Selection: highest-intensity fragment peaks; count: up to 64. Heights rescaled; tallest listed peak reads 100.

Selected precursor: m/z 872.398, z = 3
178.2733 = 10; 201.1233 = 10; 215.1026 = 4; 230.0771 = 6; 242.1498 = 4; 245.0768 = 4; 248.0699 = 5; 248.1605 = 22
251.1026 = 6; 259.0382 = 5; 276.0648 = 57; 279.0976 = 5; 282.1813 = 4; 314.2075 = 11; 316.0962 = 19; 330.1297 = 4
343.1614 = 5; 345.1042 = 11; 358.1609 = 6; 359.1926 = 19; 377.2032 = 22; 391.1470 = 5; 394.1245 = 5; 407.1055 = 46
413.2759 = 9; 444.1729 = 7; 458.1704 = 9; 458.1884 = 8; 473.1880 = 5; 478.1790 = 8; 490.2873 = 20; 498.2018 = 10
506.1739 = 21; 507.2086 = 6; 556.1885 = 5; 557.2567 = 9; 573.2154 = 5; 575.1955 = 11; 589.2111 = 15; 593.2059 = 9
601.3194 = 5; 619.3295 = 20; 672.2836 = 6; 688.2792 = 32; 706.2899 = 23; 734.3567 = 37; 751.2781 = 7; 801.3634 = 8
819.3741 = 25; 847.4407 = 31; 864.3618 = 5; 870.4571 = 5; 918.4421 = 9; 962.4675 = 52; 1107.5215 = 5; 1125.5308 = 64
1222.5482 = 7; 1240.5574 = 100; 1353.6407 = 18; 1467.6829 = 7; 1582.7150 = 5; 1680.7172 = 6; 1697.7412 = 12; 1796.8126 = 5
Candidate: DC(+57.02)MVSLIVDN(+0.98)NLDYDLDEIETK
Probability correct: 75%
Next best: DC(+57.02)MVSLIVDNN(+0.98)LDYDLDEIETK (25%)
Protein match: DNA replication licensing factor MCM4 (MCM4, P30665) | Position in protein: 278-299 | Species: Saccharomyces cerevisiae
Fragment matches (first sequence):
201.1233 internal SL
215.1026 internal VD
230.0771 internal N(+0.98)N
245.0768 internal DE
248.0699 a2
248.1605 y2
251.1026 internal DY-CO
276.0648 b2
279.0976 internal DY
314.2075 internal SLI
330.1297 internal VDN(+0.98)
343.1614 internal N(+0.98)NL
345.1042 internal DN(+0.98)N
358.1609 internal LDE
359.1926 y3-H2O
377.2032 y3
391.1470 internal C(+57.02)MV
394.1245 internal DYD
407.1055 b3
413.2759 internal VSLI
444.1729 internal VDN(+0.98)N
458.1884 internal DN(+0.98)NL
473.1880 internal DLDE
478.1790 a4
490.2873 y4
506.1739 b4
507.2086 internal LDYD
575.1955 b5-H2O
593.2059 b5
601.3194 y5-H2O
619.3295 y5
688.2792 b6-H2O
706.2899 b6
734.3567 y6
801.3634 b7-H2O
819.3741 b7
847.4407 y7
918.4421 b8
962.4675 y8
1107.5215 y9-H2O
1125.5308 y9
1222.5482 y10-H2O
1240.5574 y10
1353.6407 y11
1467.6829 y12
1582.7150 y13
1680.7172 y14-NH3
1697.7412 y14
1796.8126 y15

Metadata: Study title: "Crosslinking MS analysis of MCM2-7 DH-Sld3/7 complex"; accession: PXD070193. The sample was taken from Saccharomyces cerevisiae. Crosslinking mass spectrometry was used to check the 3D organisation of the phosphorylated MCM2-7 double hexamer bound to Sld3-Sld7, especially the flexible Sld3/7 regions, in support of cryo-EM models. A single BS3-crosslinked preparation was digested and fractionated by size exclusion chromatography, and each fraction was analysed by LC-MS/MS, with some fractions injected twice. Sample details: run type: fraction series; material: purified MCM2-7 double hexamer-Sld3/Sld7 protein complex; treatment: BS3 crosslinking; dose: 5 mM BS3; extract: tryptic peptides, size exclusion enriched crosslinked peptides; fraction: SEC fraction 8. Protease: trypsin. Recorded on Orbitrap Fusion Lumos.